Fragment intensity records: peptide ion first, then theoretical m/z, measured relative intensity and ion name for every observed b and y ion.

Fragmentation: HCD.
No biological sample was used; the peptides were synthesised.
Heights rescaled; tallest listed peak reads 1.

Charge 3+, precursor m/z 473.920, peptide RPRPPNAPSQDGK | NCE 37
147.11 <0.21> <y1>
204.13 <0.73> <y2>
205.63 <0.02> <b3²⁺>
254.16 <0.13> <b2>
302.69 <0.01> <b5²⁺>
316.16 <0.03> <y6²⁺>
319.16 <0.13> <y3>
359.71 <0.11> <b6²⁺>
395.23 <0.29> <b7²⁺>
410.26 <0.05> <b3>
443.75 <0.05> <b8²⁺>
447.22 <0.02> <y4>
487.27 <0.39> <b9²⁺>
505.75 <0.01> <y10²⁺>
534.25 <0.07> <y5>
551.30 <0.26> <b10²⁺>
583.80 <0.02> <y11²⁺>
608.81 <1.00> <b11²⁺>
631.30 <0.13> <y6>
632.33 <0.11> <y12²⁺>
637.32 <0.18> <b12²⁺>
718.41 <0.01> <b6>
789.45 <0.02> <b7>
886.50 <0.01> <b8>
1010.49 <0.02> <y10>

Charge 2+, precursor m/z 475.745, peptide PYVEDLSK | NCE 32
147.11 <0.18> <y1>
234.14 <0.31> <y2>
261.12 <0.52> <b2>
347.23 <0.27> <y3>
360.19 <0.09> <b3>
462.26 <0.23> <y4>
489.23 <0.06> <b4>
591.30 <0.34> <y5>
604.26 <0.16> <b5>
690.37 <1.00> <y6>
717.35 <0.02> <b6>
853.43 <0.92> <y7>

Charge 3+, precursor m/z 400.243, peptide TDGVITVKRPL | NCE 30
217.08 <0.23> <b2>
229.15 <0.08> <y2>
274.10 <0.05> <b3>
306.71 <0.07> <y5²⁺>
357.24 <0.41> <y6²⁺>
373.17 <0.04> <b4>
385.26 <0.23> <y3>
413.78 <0.57> <y7²⁺>
463.31 <0.07> <y8²⁺>
486.26 <0.04> <b5>
491.82 <0.44> <y9²⁺>
513.35 <0.52> <y4>
549.34 <0.41> <y10²⁺>
612.42 <0.44> <y5>
713.47 <1.00> <y6>
826.55 <0.46> <y7>

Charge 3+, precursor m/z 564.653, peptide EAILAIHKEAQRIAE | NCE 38
148.06 <0.06> <y1>
201.09 <0.27> <b2>
219.10 <0.03> <y2>
314.17 <0.05> <b3>
472.76 <0.13> <y8²⁺>
488.28 <0.06> <y4>
541.29 <1.00> <y9²⁺>
597.83 <0.16> <y10²⁺>
602.84 <0.01> <b11²⁺>
616.34 <0.14> <y5>
633.35 <0.40> <y11²⁺>
680.89 <0.02> <b12²⁺>
687.38 <0.32> <y6>
689.89 <0.48> <y12²⁺>
746.44 <0.11> <y13²⁺>
781.95 <0.03> <y14²⁺>
816.42 <0.72> <y7>
944.52 <0.76> <y8>
1081.57 <0.30> <y9>
1194.66 <0.04> <y10>
1265.70 <0.03> <y11>

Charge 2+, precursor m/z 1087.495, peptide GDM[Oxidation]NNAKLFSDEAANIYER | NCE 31
175.12 <0.25> <y1>
304.16 <0.11> <y2>
320.09 <0.07> <b3>
434.13 <0.02> <b4>
467.22 <0.30> <y3>
548.18 <0.09> <b5>
580.31 <0.09> <y4>
619.21 <0.31> <b6>
694.35 <0.22> <y5>
747.31 <0.06> <b7>
765.39 <0.22> <y6>
778.39 <0.22> <y13²⁺>
813.91 <0.03> <y14²⁺>
836.43 <0.25> <y7>
860.39 <0.30> <b8>
870.93 <0.09> <y15²⁺>
927.95 <0.08> <y16²⁺>
965.47 <0.51> <y8>
1001.47 <0.34> <y17²⁺>
1007.46 <0.18> <b9>
1080.50 <0.25> <y9>
1167.53 <0.78> <y10>
1209.52 <0.11> <b11>
1314.60 <1.00> <y11>
1338.56 <0.03> <b12>
1427.68 <0.82> <y12>
1555.78 <0.22> <y13>
1626.81 <0.06> <y14>

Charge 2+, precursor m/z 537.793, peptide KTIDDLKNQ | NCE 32
147.08 <1.00> <y1>
230.15 <0.35> <b2>
261.12 <0.92> <y2>
343.23 <0.15> <b3>
389.21 <0.81> <y3>
458.26 <0.35> <b4>
464.76 <0.23> <b8²⁺>
502.30 <0.54> <y4>
573.29 <0.42> <b5>
617.33 <0.35> <y5>
686.37 <0.81> <b6>
732.35 <0.69> <y6>
814.47 <0.54> <b7>
845.44 <0.65> <y7>
928.51 <0.27> <b8>
946.48 <0.73> <y8>

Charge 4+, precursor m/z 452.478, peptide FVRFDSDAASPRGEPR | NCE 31
175.12 <0.13> <y1>
202.13 <0.07> <b3²⁺>
247.14 <0.05> <b2>
272.17 <1.00> <y2>
333.17 <0.08> <b5²⁺>
356.20 <0.12> <y6²⁺>
376.69 <0.02> <b6²⁺>
399.71 <0.29> <y7²⁺>
403.25 <0.07> <b3>
434.20 <0.05> <b7²⁺>
435.23 <0.64> <y8²⁺>
458.24 <0.04> <y4>
470.75 <0.85> <y9²⁺>
520.92 <0.57> <y14³⁺>
528.27 <0.38> <y10²⁺>
550.31 <0.03> <b4>
553.94 <0.79> <y15³⁺>
571.78 <0.22> <y11²⁺>
629.29 <0.03> <y12²⁺>
665.34 <0.17> <b5>
702.83 <0.03> <y13²⁺>
752.37 <0.05> <b6>
867.40 <0.13> <b7>
938.44 <0.02> <b8>